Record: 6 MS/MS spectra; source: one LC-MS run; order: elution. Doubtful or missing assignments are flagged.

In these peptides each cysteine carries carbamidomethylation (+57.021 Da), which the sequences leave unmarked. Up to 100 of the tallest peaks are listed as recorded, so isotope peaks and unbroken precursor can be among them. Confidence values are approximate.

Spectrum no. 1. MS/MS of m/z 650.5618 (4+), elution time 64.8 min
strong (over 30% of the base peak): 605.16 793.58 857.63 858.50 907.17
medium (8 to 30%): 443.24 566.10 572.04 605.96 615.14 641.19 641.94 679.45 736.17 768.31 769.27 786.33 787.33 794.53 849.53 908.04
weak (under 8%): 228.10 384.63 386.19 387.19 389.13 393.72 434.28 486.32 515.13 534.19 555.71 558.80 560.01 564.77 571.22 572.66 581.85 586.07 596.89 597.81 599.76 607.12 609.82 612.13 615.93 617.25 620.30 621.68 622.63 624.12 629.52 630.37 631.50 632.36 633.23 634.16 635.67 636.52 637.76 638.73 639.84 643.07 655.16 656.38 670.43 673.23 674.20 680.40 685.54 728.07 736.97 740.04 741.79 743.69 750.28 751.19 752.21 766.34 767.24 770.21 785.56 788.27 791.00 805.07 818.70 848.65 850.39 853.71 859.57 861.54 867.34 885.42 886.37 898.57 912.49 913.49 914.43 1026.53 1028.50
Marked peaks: 679.45: y11++ | 736.17: y12++ +L | 793.58: y13++ +D | 857.63: y14++ +Q | 572.04: y14+++ | 907.17: y15++ +V | 605.16: y15+++ | 673.23: b7 | 786.33: b8 +I | 885.42: b9 +V | 443.24: b9++ | 566.10: y14-H2O+++ | 768.31: b8-H2O | 787.33: b8 iso1 | 886.37: b9 iso1
Top hit: NPDDSGSIVQDLQISTMFTHHQK isolated at M+1 - 90%

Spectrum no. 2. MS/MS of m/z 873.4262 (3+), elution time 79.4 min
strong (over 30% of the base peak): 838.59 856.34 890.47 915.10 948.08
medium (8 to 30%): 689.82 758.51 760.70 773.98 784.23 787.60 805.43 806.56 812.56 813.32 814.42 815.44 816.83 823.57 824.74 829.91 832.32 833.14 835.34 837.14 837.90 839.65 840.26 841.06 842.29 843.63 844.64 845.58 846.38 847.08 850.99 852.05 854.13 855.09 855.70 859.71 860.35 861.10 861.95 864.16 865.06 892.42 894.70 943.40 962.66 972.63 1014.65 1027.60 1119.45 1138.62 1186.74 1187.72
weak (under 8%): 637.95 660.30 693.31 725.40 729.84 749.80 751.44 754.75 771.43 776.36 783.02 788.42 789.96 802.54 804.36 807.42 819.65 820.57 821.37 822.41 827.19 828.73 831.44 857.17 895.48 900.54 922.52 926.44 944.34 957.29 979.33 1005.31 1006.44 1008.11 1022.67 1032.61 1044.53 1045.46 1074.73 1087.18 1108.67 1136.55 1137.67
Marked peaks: 1032.61: y9 | 1119.45: y10 +S | 787.60: y15++ | 837.90: y16++ +T | 894.70: y17++ +L | 943.40: b9 | 1044.53: b10 +T | 915.10: b18++ | 944.34: b9 iso1
Top hit: ANLDDMAVLTGGQVISEDQGLDLDK isolated at M+1 - 85%

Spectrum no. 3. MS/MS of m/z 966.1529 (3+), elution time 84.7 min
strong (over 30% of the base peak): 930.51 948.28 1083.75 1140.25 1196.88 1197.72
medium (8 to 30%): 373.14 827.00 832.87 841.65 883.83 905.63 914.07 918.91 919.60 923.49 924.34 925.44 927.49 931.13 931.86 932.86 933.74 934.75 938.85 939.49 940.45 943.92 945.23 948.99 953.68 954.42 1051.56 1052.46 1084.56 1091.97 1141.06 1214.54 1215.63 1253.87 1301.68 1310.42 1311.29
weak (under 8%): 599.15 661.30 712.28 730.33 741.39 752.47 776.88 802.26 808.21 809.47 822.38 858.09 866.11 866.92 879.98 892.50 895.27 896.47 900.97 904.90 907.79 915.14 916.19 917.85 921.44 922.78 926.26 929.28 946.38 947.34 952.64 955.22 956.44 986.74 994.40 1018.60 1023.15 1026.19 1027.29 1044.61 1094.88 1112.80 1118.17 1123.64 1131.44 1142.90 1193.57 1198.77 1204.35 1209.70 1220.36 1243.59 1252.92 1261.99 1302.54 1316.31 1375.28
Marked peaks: 661.30: y6 | 923.49: y8 +DF | 994.40: y9 +A | 1051.56: y10 +G | 1214.54: y11 +Y | 1301.68: y12 +S | 827.00: y15++ +THL | 883.83: y16++ +I | 918.91: y17++ +A | 1026.19: y19++ +DV | 1083.75: y20++ +D | 1140.25: y21++ +L | 1196.88: y22++ +I | 1310.42: y24++ +NI | 730.33: b6 | 1243.59: b11 | 741.39: b13++ +TH | 841.65: b15++ +LS | 1044.61: b19++ | 1118.17: b20++ +F | 373.14: b3-H2O | 914.07: b16-H2O++ | 1052.46: y10 iso1 | 1215.63: y11 iso1 | 1302.54: y12 iso1
Top hit: EFNIILDDVAITHLSYGADFSQAVEK isolated at M+1 - 99%

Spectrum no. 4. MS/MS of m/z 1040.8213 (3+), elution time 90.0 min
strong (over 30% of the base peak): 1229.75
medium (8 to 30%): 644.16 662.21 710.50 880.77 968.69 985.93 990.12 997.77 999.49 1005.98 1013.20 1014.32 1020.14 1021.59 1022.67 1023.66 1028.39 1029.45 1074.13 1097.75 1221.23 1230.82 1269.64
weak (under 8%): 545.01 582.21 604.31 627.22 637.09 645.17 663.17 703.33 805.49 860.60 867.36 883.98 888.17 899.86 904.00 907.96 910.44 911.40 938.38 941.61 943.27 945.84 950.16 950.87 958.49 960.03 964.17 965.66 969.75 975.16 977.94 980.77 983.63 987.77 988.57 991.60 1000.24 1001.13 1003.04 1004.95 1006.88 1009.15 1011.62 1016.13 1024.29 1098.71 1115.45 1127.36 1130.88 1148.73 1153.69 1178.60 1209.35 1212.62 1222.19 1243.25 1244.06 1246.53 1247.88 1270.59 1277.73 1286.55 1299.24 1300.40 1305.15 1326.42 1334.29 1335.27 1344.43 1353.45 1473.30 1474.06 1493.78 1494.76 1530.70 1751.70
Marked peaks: 582.21: y4 | 710.50: y5 +Q | 910.44: y7 +SI | 1212.62: y10 +NST | 1229.75: y23++ | 662.21: b6 | 1751.70: b17 | 644.16: b6-H2O | 1269.64: y11 or b25++ | 663.17: b6 iso1 | 911.40: y7 iso1
Top hit: SSVCDIPPTGLSMASTFVGNSTSIQEMFR isolated at M+1 - 99%

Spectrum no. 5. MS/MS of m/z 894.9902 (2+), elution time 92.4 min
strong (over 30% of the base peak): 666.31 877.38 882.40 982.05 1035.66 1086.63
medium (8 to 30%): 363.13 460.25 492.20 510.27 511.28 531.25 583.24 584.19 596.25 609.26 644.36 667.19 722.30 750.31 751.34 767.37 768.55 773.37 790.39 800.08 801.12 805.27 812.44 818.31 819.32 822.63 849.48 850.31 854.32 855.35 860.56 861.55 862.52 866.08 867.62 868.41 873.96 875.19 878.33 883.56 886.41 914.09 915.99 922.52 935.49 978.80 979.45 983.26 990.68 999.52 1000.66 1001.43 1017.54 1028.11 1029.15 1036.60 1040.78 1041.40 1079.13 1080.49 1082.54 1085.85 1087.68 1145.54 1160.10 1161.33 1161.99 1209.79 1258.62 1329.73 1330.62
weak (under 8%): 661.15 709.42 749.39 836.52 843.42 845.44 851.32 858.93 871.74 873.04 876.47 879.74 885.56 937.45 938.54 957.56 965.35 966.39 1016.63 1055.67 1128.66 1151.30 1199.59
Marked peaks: 460.25: y5 | 531.25: y6 +A | 644.36: y7 +L | 773.37: y8 +E | 999.52: y10 +LL | 1128.66: y11 +E | 1199.59: y12 +A | 790.39: b7 | 1016.63: b9 +LL | 1145.54: b10 +E | 1258.62: b11 +L | 1329.73: b12 +A | 885.56: b8-H2O | 1000.66: y10 iso1 | 1330.62: b12 iso1
Top hit: LEYLAAELLELAGNAAK - 50%; LEYLAAEILELAGNAAK - 50%

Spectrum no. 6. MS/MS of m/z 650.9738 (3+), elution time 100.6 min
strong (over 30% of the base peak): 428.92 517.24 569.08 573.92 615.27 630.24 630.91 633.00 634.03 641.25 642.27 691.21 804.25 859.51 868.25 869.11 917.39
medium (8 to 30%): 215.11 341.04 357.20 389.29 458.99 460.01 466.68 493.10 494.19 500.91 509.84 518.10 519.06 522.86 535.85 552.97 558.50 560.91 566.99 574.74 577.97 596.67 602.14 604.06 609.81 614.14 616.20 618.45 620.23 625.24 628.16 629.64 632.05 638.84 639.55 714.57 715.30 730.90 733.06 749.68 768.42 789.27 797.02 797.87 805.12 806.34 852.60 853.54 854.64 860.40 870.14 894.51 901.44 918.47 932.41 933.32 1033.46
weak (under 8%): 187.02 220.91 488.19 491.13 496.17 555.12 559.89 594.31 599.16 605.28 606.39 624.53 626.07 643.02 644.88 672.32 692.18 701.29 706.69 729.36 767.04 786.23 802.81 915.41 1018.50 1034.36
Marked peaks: 494.19: y4 | 641.25: y5 +F | 932.41: y7 +QY | 466.68: y7++ | 1033.46: y8 +T | 517.24: y8++ | 630.24: y10++ +LI | 802.81: y13++ +DMV | 868.25: y14++ +M | 215.11: b2 +DV | 691.21: b6 | 917.39: b8 +LI | 1018.50: b9 +T | 509.84: b9++ | 915.41: y7-NH3 | 187.02: a2 | 573.92: b10++ or y9++ | 804.25: y6 or b7 | 692.18: b6 iso1 | 918.47: b8 iso1 | 933.32: y7 iso1 | 1034.36: y8 iso1
Top hit: DVMDMVLITQYFDTMK isolated at M+1 - 99%

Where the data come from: Proteolysis: trypsin. For these spectra the fragmentation method was CID. Low-resolution MS/MS; allow 0.5 m/z on fragment masses.